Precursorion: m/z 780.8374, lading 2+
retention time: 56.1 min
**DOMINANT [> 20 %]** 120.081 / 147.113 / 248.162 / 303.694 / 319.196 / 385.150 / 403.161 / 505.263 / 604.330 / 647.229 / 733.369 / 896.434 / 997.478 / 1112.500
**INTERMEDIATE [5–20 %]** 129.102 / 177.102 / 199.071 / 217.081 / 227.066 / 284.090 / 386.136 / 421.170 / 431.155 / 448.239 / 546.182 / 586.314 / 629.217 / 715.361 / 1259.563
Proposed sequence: EDGFDTYEVGEATK - 99%
Molecular formula: C67H97N15O28
Precursor mass error: -1.6 ppm
Species: Streptococcus mutans
Order taken from the database: E1-G3
Annotated peaks:
m/z 120.081: immonium F
m/z 505.263: y5
m/z 604.330: y6
m/z 733.369: y7
m/z 896.434: y8
m/z 997.478: y9
m/z 647.229: b6-H2O
m/z 1112.500: y10
m/z 319.196: y3
m/z 147.113: y1
m/z 248.162: y2
m/z 284.090: b3-H2O
m/z 129.102: y1-H2O
m/z 448.239: y4
m/z 227.066: b2-H2O
m/z 421.170: internal GFDT
m/z 217.081: a2
m/z 546.182: b5-H2O
m/z 586.314: y6-H2O
m/z 715.361: y7-H2O
m/z 1259.563: y11
m/z 431.155: b4-H2O

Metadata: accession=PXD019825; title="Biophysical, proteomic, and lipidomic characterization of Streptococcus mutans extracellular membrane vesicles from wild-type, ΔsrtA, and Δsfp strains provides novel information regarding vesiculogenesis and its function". Taxonomy: Streptococcus mutans serotype C. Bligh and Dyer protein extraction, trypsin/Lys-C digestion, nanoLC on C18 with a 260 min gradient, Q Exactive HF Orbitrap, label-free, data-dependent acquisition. Conditions of this sample: material: cytoplasmic membrane; medium: Terleckyj defined medium; genotype: srtA deletion. Proteins were proteolysed with trypsin. These spectra were measured on Q Exactive HF.